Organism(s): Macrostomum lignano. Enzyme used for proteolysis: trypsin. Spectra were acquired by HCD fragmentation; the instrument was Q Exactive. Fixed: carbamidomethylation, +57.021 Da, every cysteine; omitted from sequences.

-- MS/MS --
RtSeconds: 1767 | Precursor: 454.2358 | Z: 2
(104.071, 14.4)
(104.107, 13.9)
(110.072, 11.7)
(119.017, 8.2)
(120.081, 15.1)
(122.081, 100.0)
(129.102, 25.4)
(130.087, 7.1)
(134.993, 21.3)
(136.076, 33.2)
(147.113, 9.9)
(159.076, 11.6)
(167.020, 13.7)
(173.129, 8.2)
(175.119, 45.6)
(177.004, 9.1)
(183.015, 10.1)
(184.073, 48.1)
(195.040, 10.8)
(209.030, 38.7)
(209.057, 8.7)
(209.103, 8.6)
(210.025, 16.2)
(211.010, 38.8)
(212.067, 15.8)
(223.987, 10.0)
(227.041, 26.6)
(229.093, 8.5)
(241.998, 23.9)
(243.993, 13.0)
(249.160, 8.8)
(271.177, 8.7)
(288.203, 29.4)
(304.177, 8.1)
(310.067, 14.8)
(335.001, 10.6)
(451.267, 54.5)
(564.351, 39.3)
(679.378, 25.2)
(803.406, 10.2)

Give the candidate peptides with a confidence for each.
1. NNDLYIR - very strong

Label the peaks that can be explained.
imm Y 136.076
y1 175.119
b2-NH3 212.067
b2 229.093
y2-NH3 271.177
y2 288.203
y3 451.267
y4 564.351
y5 679.378

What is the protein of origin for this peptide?
Receptor protein-tyrosine kinase (A0A1I8GUD0), residues 3928 to 3934 (shared; other genes: 2).

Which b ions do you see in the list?
b2.

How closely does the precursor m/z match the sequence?
m/z (calc) = 454.2352; error = +1.2 ppm.